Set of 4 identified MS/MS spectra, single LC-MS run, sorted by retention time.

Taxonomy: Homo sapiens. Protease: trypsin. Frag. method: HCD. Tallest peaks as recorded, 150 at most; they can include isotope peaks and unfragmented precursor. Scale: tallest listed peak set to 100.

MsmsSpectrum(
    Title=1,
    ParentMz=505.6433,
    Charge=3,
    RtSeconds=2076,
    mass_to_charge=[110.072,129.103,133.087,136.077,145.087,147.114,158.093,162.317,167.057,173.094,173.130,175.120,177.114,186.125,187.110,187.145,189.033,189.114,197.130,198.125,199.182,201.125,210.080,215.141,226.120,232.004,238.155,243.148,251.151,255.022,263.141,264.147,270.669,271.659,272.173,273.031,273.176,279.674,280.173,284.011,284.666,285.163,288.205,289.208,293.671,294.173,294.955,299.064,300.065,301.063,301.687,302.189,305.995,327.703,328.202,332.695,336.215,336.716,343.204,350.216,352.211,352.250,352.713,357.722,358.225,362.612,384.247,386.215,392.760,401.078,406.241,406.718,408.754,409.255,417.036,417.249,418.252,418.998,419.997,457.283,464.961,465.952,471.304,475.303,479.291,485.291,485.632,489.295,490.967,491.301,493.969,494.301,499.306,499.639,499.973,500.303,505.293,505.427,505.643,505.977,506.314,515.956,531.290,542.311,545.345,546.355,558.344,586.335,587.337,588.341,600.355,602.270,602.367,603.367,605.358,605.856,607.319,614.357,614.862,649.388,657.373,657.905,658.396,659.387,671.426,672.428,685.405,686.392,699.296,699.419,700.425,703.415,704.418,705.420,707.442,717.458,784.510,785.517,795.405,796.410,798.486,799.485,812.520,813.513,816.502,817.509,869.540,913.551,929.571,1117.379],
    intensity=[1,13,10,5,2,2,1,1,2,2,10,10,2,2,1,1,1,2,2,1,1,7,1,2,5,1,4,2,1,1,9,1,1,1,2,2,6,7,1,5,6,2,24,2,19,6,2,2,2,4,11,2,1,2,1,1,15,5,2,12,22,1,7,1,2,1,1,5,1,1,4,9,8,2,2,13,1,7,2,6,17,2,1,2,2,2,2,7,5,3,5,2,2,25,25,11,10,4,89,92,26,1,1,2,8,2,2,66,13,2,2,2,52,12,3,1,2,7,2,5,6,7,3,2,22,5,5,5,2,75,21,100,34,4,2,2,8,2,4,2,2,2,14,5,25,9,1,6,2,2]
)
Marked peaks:
175.120,y1
288.205,y2
417.249,y3
545.345,y4
273.176,y4++
602.367,y5
301.687,y5++
703.415,y6
352.211,y6++
816.502,y7
408.754,y7++
657.905,y11++
707.442,y12++
201.125,b2
586.335,b5
293.671,b5++
699.419,b6
350.216,b6++
913.551,b8
457.283,b8++
614.357,b11++
158.093,y1-NH3
685.405,y6-H2O
686.392,y6-NH3
343.204,y6-H2O++
798.486,y7-H2O
649.388,y11-NH3++
284.666,b5-H2O++
605.358,b11-H2O++
173.130,a2
558.344,a5
671.426,a6
499.639,p-H2O+++
505.643,p+++
186.125,internal-GK
187.145,internal-LT-CO
197.130,internal-LT-H2O
215.141,internal-LT
386.215,internal-RTQ
499.306,internal-RTQI
289.208,y2 M+1
294.173,b5++ M+1
302.189,y5++ M+1
352.713,y6++ M+1
409.255,y7++ M+1
418.252,y3 M+1
499.973,p-H2O+++ M+1
500.303,p-H2O+++ M+2
505.977,p+++ M+1
506.314,p+++ M+2
587.337,b5 M+1
588.341,b5 M+2
603.367,y5 M+1
605.856,b11-H2O++ M+1
614.862,b11++ M+1
672.428,a6 M+1
700.425,b6 M+1
704.418,y6 M+1
705.420,y6 M+2
799.485,y7-H2O M+1
817.509,y7 M+1
Rank 1: TVRTQILTGKELR
Estimated confidence: very high, 99%
Alternatives: none

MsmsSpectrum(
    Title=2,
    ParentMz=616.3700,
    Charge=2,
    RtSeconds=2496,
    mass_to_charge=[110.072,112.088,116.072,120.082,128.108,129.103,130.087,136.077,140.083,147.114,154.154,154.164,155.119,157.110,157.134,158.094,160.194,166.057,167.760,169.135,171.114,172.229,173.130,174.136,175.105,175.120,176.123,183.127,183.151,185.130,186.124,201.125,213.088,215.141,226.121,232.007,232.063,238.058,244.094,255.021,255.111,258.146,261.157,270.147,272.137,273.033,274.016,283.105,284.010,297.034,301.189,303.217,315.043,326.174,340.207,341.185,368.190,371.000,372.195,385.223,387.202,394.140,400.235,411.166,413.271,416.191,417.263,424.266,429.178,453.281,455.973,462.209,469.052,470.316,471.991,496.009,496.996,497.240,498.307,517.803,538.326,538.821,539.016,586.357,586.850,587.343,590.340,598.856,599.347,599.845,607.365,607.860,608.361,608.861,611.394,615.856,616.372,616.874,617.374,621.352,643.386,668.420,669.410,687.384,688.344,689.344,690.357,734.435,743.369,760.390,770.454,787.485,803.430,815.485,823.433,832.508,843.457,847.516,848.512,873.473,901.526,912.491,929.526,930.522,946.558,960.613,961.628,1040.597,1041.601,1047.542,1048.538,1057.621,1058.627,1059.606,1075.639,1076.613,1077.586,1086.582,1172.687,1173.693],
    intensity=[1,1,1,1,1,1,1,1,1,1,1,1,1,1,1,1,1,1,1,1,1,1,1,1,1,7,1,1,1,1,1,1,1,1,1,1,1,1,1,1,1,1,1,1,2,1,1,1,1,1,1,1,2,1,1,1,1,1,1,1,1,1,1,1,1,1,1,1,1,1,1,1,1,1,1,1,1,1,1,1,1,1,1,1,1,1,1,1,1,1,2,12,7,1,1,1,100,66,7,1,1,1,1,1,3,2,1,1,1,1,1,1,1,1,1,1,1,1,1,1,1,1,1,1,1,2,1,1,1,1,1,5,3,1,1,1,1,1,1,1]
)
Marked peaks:
175.120,y1
303.217,y2
417.263,y3
621.352,y5
734.435,y6
847.516,y7
424.266,y7++
960.613,y8
1075.639,y9
538.326,y9++
272.137,b2
385.223,b3
498.307,b4
611.394,b5
668.420,b6
815.485,b7
929.526,b8
1057.621,b9
157.110,y1-H2O
158.094,y1-NH3
400.235,y3-NH3
255.111,b2-NH3
368.190,b3-NH3
912.491,b8-NH3
1040.597,b9-NH3
470.316,a4
787.485,a7
607.365,p-H2O++
607.860,p-NH3++
616.372,p++
171.114,internal-LG
112.088,Imm-R-NH3
120.082,Imm-F
176.123,y1 M+1
608.361,p-NH3++ M+1
608.861,p-NH3++ M+2
616.874,p++ M+1
617.374,p++ M+2
848.512,y7 M+1
930.522,b8 M+1
1041.601,b9-NH3 M+1
1058.627,b9 M+1
Rank 1: RDLLLGFNKR
Estimated confidence: very high, 99%
Alternatives: none

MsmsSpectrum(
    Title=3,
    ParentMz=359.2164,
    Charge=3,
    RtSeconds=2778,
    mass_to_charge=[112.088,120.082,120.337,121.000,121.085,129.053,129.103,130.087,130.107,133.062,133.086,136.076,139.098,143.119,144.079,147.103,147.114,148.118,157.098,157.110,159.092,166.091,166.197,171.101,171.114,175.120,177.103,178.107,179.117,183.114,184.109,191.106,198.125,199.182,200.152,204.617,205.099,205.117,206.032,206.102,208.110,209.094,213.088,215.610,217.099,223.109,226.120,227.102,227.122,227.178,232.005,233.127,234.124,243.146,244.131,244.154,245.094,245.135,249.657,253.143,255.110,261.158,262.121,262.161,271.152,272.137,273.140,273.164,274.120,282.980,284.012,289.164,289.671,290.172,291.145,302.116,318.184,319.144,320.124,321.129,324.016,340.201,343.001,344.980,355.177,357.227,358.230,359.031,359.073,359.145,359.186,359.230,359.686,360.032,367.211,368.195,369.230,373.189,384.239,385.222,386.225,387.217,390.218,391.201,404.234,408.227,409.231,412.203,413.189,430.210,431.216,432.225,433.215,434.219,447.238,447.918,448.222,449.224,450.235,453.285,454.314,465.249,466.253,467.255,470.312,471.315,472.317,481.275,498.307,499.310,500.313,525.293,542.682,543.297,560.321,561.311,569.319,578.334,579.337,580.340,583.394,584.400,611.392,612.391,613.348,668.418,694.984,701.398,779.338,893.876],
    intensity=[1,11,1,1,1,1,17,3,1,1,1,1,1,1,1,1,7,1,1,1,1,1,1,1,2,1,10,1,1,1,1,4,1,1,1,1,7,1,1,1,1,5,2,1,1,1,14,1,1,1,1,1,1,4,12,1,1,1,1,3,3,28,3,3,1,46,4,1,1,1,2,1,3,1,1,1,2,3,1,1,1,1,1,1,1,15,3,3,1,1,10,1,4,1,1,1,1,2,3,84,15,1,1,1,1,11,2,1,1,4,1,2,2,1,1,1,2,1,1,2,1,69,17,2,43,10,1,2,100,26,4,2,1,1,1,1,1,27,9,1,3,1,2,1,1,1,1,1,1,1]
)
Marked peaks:
147.114,y1
261.158,y2
408.227,y3
204.617,y3++
465.249,y4
233.127,y4++
578.334,y5
289.671,y5++
272.137,b2
385.222,b3
498.307,b4
249.657,b4++
611.392,b5
668.418,b6
129.103,y1-H2O
130.087,y1-NH3
243.146,y2-H2O
244.131,y2-NH3
390.218,y3-H2O
391.201,y3-NH3
447.238,y4-H2O
448.222,y4-NH3
561.311,y5-NH3
255.110,b2-NH3
367.211,b3-H2O
368.195,b3-NH3
184.109,b3-H2O++
357.227,a3
470.312,a4
583.394,a5
143.119,internal-LG-CO
171.114,internal-LG
177.103,internal-GF-CO
199.182,internal-LL-CO
205.099,internal-GF
227.178,internal-LL
234.124,internal-FN-CO
262.121,internal-FN
318.184,internal-LGF
319.144,internal-GFN
432.225,internal-LGFN
112.088,Imm-R-NH3
120.082,Imm-F
121.085,Imm-F M+1
130.107,y1-H2O M+1
148.118,y1 M+1
178.107,internal-GF-CO M+1
205.117,y3++ M+1
206.102,internal-GF M+1
245.135,y2-NH3 M+1
262.161,y2 M+1
273.140,b2 M+1
290.172,y5++ M+1
358.230,a3 M+1
386.225,b3 M+1
409.231,y3 M+1
449.224,y4-NH3 M+1
466.253,y4 M+1
467.255,y4 M+2
471.315,a4 M+1
472.317,a4 M+2
499.310,b4 M+1
500.313,b4 M+2
579.337,y5 M+1
580.340,y5 M+2
584.400,a5 M+1
612.391,b5 M+1
Rank 1: RDLLLGFNK
Estimated confidence: very high, 99%
Alternatives: none

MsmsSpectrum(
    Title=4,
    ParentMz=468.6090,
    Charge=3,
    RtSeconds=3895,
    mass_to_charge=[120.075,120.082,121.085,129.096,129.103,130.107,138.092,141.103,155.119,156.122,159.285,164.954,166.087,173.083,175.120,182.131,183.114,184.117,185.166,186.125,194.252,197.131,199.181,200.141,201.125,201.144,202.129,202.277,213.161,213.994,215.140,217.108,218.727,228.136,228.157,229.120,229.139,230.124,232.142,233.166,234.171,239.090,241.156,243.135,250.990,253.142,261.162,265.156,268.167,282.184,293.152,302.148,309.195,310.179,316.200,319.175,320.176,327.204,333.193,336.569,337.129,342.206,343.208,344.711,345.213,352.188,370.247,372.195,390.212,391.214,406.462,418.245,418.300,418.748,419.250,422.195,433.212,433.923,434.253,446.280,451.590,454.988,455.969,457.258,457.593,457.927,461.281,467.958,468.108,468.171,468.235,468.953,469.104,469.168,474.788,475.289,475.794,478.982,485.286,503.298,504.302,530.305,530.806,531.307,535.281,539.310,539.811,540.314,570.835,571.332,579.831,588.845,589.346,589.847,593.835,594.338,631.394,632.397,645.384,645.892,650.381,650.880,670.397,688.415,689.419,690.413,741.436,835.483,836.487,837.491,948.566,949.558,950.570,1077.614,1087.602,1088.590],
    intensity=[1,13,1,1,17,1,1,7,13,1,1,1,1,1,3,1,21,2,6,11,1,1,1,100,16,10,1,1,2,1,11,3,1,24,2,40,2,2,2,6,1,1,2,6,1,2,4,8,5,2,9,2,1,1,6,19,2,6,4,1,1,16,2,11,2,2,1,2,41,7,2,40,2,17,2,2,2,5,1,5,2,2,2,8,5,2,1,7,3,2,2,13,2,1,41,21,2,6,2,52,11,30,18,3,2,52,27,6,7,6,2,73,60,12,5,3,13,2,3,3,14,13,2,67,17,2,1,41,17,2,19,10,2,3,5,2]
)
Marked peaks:
175.120,y1
232.142,y2
319.175,y3
390.212,y4
503.298,y5
631.394,y6
316.200,y6++
688.415,y7
344.711,y7++
835.483,y8
418.245,y8++
948.566,y9
474.788,y9++
1077.614,y10
539.310,y10++
588.845,y11++
645.384,y12++
228.136,b2
327.204,b3
302.148,y3-NH3
485.286,y5-H2O
670.397,y7-H2O
530.305,y10-H2O++
309.195,b3-H2O
310.179,b3-NH3
200.141,a2
185.166,internal-LV-CO
186.125,internal-GK
201.125,internal-VE-CO
213.161,internal-LV
215.140,internal-EL-CO
229.120,internal-VE
233.166,internal-LF-CO
243.135,internal-EL
261.162,internal-LF
333.193,internal-FGK
342.206,internal-LVE
370.247,internal-GKLA
446.280,internal-LFGK
120.082,Imm-F
121.085,Imm-F M+1
201.144,a2 M+1
202.129,internal-VE-CO M+1
229.139,b2 M+1
230.124,internal-VE M+1
234.171,internal-LF-CO M+1
320.176,y3 M+1
343.208,internal-LVE M+1
345.213,y7++ M+1
391.214,y4 M+1
418.748,y8++ M+1
419.250,y8++ M+2
475.289,y9++ M+1
475.794,y9++ M+2
504.302,y5 M+1
530.806,y10-H2O++ M+1
531.307,y10-H2O++ M+2
539.811,y10++ M+1
540.314,y10++ M+2
589.346,y11++ M+1
589.847,y11++ M+2
632.397,y6 M+1
689.419,y7 M+1
836.487,y8 M+1
837.491,y8 M+2
Rank 1: NLVELFGKLASGR
Estimated confidence: very high, 99%
Alternatives: none